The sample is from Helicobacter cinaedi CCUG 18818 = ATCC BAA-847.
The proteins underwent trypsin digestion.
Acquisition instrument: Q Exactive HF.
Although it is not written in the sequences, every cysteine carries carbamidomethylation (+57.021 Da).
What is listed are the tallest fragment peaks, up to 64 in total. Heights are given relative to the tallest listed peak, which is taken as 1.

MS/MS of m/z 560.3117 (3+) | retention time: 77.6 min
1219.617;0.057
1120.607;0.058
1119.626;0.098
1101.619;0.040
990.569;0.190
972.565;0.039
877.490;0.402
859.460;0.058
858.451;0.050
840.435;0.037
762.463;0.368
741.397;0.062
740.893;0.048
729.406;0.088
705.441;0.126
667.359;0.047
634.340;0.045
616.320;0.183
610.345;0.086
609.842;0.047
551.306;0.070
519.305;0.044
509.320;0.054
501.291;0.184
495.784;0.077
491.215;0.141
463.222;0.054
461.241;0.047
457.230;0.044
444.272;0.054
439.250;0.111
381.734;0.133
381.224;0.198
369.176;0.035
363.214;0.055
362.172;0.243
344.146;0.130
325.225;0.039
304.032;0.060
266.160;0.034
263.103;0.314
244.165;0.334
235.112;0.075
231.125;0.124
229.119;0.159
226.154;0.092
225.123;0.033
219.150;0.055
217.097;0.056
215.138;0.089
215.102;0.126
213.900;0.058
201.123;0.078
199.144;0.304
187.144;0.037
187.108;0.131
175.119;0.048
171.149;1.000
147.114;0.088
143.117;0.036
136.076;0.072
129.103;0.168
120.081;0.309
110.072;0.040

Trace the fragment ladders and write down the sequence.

Precursor m/z 560.3117 at 3+ works out to 1677.913 Da neutral mass.

y fragments, read from the C-terminus, starting with one water and one proton (19.018):
y1 147.114: +128.096 = K
y2 244.165: +97.051 = P
y3 381.224: +137.059 = H
y4 509.320: +128.096 = K
y6 705.441: +196.121 = maybe P + V; order not shown
y7 762.463: +57.022 = G
y8 877.490: +115.027 = possibly D
y9 990.569: +113.079 = L/I
y10 1119.626: +129.057 = E
How far from the last y ion to MH+? 559.29 = a gap that this step does not resolve

b series from the N-terminal end, starting value H+ (1.007):
b2 199.144: +198.137 = possibly V + V
b4 461.241: +262.097 = maybe D + F, or M + M; order not shown

The complement of y 1119.626 lies 99.06 from b 461.241: V

That gives [gap 198.137][gap 262.097]VEL[gap 115.027]G[gap 196.121]KHPK; these steps do not settle the rest. Each L may be isoleucine.

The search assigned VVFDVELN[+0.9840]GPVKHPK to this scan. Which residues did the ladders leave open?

- VV: calculated 198.137, observed 198.137
- FD: calculated 262.095, observed 262.097
- N[+0.9840]: calculated 115.027, observed 115.027
- PV: calculated 196.121, observed 196.121
Its calculated mass is 1677.909 Da, and the precursor gives 1677.913.

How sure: 99%
Annotation:
171.149 a2
877.490 y8
762.463 y7
244.165 y2
263.103 int. FD
120.081 immonium F
199.144 b2
362.172 int. VFD
381.224 y3
990.569 y9
129.103 y1-18
229.119 int. VE
491.215 int. FDVE
381.734 y7^2
187.108 int. DV-28
344.146 int. DVE
215.102 int. DV
705.441 y6
439.250 y8^2
1119.626 y10
226.154 y2-18
147.114 y1
201.123 int. VE-28
551.306 y10-18^2
741.397 y13^2 iso1
363.214 y3-18
509.320 y4
740.893 y13^2
461.241 b4
609.842 y11^2
667.359 y12^2
457.230 int. DVEL
110.072 immonium H
325.225 int. PVK
369.176 int. N[+0.9840]GPV
266.160 int. KH